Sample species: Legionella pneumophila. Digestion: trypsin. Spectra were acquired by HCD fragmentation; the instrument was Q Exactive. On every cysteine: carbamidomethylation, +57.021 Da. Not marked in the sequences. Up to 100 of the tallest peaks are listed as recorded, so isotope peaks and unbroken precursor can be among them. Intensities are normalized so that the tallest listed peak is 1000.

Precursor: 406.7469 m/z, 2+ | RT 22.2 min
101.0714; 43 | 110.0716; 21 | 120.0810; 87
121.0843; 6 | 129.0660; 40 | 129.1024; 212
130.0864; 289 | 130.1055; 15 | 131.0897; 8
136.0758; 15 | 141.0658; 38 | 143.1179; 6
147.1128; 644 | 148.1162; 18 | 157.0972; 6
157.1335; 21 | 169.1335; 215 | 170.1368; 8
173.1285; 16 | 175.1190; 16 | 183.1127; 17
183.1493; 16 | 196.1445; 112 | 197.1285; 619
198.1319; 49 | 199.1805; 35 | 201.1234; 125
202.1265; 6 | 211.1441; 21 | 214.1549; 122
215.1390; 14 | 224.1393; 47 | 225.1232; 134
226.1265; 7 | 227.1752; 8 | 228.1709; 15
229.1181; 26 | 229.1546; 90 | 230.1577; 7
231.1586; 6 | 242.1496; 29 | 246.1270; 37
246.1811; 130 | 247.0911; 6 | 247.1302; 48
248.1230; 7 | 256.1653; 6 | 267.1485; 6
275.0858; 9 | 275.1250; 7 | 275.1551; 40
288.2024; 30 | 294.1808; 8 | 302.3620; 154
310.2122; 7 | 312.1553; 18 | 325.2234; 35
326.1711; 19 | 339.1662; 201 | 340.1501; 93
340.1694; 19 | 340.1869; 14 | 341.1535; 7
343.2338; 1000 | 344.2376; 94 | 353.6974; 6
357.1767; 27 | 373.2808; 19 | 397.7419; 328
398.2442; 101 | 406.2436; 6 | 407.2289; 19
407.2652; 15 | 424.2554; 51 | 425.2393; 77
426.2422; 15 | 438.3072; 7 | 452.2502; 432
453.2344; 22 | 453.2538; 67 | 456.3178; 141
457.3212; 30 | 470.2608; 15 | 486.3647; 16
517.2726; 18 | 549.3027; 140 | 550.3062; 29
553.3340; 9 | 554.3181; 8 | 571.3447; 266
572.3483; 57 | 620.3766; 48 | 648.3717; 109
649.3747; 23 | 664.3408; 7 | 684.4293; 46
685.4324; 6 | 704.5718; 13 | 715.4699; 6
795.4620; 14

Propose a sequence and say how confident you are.
QLDIPVK, almost certain, 99%

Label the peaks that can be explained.
101.07: a1; 129.10: y1-H2O; 130.09: y1-NH3; 130.11: y1-H2O+i; 131.09: y1-NH3+i; 147.11: y1; 148.12: y1+i; 169.13: internal PV-CO; 170.14: internal PV-CO+i; 183.15: internal IP-CO; 197.13: internal PV; 198.13: internal PV+i; 201.12: internal LD-CO; 202.13: internal LD-CO+i; 211.14: internal IP; 214.15: a2; 224.14: b2-H2O; 225.12: b2-NH3; 226.13: b2-NH3+i; 228.17: y2-H2O; 229.12: internal LD; 229.15: y2-NH3; 230.16: y2-NH3+i; 242.15: b2; 246.18: y2; 310.21: internal IPV; 325.22: y3-H2O; 326.17: internal DIP; 339.17: b3-H2O; 340.15: b3-NH3; 340.17: b3-H2O+i; 341.15: b3-NH3+i; 343.23: y3; 344.24: y3+i; 357.18: b3; 397.74: p-H2O²⁺; 398.24: p-H2O²⁺+i; 425.24: internal DIPV; 426.24: internal DIPV+i; 438.31: y4-H2O; 452.25: b4-H2O; 453.23: b4-NH3; 453.25: b4-H2O+i; 456.32: y4; 457.32: y4+i; 470.26: b4; 549.30: b5-H2O; 550.31: b5-H2O+i; 553.33: y5-H2O; 554.32: y5-NH3; 571.34: y5; 572.35: y5+i; 648.37: b6-H2O; 649.37: b6-H2O+i; 684.43: y6; 685.43: y6+i

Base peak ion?
The peak at m/z 343.2338 is assigned to y3, which represents the last 3 residues (PVK), charge 1+.

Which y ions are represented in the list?
y1, y2, y3, y4, y5 and y6.